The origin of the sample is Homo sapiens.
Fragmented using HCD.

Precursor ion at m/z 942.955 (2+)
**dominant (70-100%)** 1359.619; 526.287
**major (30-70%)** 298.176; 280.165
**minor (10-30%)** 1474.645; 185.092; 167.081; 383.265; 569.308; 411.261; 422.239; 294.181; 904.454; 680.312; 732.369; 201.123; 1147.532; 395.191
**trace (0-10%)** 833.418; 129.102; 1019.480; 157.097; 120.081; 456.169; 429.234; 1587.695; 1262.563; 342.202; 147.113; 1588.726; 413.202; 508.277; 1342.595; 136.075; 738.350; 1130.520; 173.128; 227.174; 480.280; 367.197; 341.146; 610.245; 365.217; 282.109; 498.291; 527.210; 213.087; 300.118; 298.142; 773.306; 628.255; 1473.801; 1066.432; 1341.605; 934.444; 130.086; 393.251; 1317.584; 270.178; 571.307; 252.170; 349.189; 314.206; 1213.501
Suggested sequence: PSLLDPDQDATYFGAFK (very high)
Molecular formula: C87H125N19O28
Intensity explained: 90%
Protein's organism: Homo sapiens
Stretches of unproven order: P1-S2
Marked peaks: 147.113 y1, 294.181 y2, 365.217 y3, 422.239 y4, 569.308 y5, 732.369 y6, 833.418 y7, 904.454 y8, 1019.480 y9, 1147.532 y10, 1262.563 y11, 1359.619 y12, 680.312 y12^2+, 1474.645 y13, 185.092 b2, 298.176 b3, 411.261 b4, 526.287 b5, 129.102 y1-H2O, 130.086 y1-NH3, 1130.520 y10-NH3, 1341.605 y12-H2O, 1342.595 y12-NH3, 167.081 b2-H2O, 280.165 b3-H2O, 393.251 b4-H2O, 508.277 b5-H2O, 157.097 a2, 270.178 a3, 383.265 a4, 498.291 a5, 934.444 prec-NH3^2+, 173.128 int. SL-CO, 201.123 int. SL, 213.087 int. DP, 227.174 int. LL, 314.206 int. SLL, 341.146 int. PDQ, 342.202 int. LLD, 429.234 int. SLLD, 456.169 int. DPDQ, 527.210 int. PDQDA, 628.255 int. PDQDAT, 120.081 immonium F, 136.075 immonium Y